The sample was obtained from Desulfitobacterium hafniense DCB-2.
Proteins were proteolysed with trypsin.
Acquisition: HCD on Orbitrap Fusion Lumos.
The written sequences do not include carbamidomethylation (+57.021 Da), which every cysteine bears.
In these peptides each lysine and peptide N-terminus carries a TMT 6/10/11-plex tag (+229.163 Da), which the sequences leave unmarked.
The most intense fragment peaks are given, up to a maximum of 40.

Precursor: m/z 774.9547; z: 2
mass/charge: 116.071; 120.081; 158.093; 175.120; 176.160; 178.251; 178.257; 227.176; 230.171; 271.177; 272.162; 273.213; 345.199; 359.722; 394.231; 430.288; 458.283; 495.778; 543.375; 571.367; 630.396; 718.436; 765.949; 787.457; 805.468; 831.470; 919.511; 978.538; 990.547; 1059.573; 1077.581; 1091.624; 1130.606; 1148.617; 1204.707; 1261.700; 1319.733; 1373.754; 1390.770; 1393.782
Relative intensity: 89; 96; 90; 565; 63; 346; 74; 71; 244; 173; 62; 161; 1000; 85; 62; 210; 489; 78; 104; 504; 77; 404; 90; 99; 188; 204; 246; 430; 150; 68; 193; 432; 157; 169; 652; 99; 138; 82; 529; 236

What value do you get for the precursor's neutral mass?
The neutral mass is 1547.895 Da, from (m/z − 1.00728) × 2.

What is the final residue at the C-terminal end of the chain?
Arginine [R].

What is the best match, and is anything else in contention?
DILFSNASAILR (prob. 99%)

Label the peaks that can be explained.
m/z 175.120: y1 +R
m/z 630.396: y6
m/z 831.470: y8 +SN
m/z 978.538: y9 +F
m/z 1091.624: y10 +L
m/z 1204.707: y11 +I
m/z 345.199: b1 +D
m/z 458.283: b2 +I
m/z 571.367: b3 +L
m/z 718.436: b4 +F
m/z 805.468: b5 +S
m/z 919.511: b6 +N
m/z 990.547: b7 +A
m/z 1077.581: b8 +S
m/z 1148.617: b9 +A
m/z 1261.700: b10 +I
m/z 158.093: y1-NH3
m/z 271.177: y2-NH3
m/z 787.457: b5-H2O
m/z 1059.573: b8-H2O
m/z 1130.606: b9-H2O
m/z 430.288: a2
m/z 543.375: a3
m/z 765.949: precursor-H2O^2
m/z 227.176: internal IL
m/z 272.162: internal SAI
m/z 120.081: immonium F
m/z 230.171: whole tag

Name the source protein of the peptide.
Prephenate dehydrogenase (Dhaf_3393, B8FPH9), residues 244 to 255.

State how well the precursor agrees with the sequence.
Expected m/z 774.9510; deviation +4.8 ppm.

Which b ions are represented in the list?
b1, b2, b3, b4, b5, b6, b7, b8, b9 and b10.